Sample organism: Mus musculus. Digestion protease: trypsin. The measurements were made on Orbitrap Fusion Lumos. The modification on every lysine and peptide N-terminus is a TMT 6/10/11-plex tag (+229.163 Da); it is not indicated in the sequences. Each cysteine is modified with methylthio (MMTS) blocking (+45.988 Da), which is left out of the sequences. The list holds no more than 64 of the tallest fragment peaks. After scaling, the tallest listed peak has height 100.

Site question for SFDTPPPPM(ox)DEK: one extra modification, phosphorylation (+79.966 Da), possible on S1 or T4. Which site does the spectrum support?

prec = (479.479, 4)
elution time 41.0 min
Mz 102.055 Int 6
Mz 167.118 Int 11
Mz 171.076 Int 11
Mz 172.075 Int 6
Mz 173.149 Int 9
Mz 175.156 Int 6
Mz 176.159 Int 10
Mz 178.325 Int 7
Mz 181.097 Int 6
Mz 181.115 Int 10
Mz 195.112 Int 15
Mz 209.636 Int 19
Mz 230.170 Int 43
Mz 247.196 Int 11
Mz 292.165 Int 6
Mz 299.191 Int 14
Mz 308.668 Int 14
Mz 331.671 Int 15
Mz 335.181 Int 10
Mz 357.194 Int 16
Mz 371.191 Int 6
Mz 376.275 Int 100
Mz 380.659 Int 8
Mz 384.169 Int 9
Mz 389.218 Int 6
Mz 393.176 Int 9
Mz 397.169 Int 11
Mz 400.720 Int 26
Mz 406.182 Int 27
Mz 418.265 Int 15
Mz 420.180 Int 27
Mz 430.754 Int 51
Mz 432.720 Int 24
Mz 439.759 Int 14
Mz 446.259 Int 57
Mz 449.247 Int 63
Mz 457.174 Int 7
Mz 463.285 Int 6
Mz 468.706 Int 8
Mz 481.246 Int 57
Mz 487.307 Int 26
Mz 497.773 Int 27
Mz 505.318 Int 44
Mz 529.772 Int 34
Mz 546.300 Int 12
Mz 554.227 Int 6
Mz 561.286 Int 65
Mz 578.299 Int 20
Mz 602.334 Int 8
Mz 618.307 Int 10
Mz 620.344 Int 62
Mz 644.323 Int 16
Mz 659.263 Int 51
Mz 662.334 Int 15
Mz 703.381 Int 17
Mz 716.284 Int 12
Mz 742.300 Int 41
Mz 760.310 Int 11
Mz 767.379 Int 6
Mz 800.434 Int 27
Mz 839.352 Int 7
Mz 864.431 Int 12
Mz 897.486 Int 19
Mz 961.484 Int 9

The location is S1: S(ph)FDTPPPPM(ox)DEK. Looking at b1+ at 397.169 and b3+ at 659.263, the match is with S1, not with T4.

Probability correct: 0.99
Explained peaks: {"y1+": 376.275, "b3-H3PO4+": 561.286, "y6-CH4SO++": 449.247, "y3+": 620.344, "y6++": 481.246, "b2-H3PO4+": 446.259, "b3+": 659.263, "y2+": 505.318, "intact tag": 230.170, "b4-H2O+": 742.300, "y7++": 529.772, "y7-CH4SO++": 497.773, "y5-CH4SO+": 800.434, "y5-CH4SO++": 400.720, "y2-H2O+": 487.307, "y5++": 432.720, "y8++": 578.299, "y6-CH4SO+": 897.486, "y4-CH4SO+": 703.381, "b4-H3PO4+": 662.334, "internal PP": 195.112, "y5+": 864.431, "y8-CH4SO++": 546.300, "b1+": 397.169, "internal PP-CO": 167.118, "b4+": 760.310, "y6+": 961.484, "y3-H2O+": 602.334, "internal PPM(ox)D": 457.174, "b5-H2O+": 839.352, "imm E": 102.055, "internal PPPP": 389.218, "internal PPPM(ox)D": 554.227, "internal PPP": 292.165, "y4+": 767.379}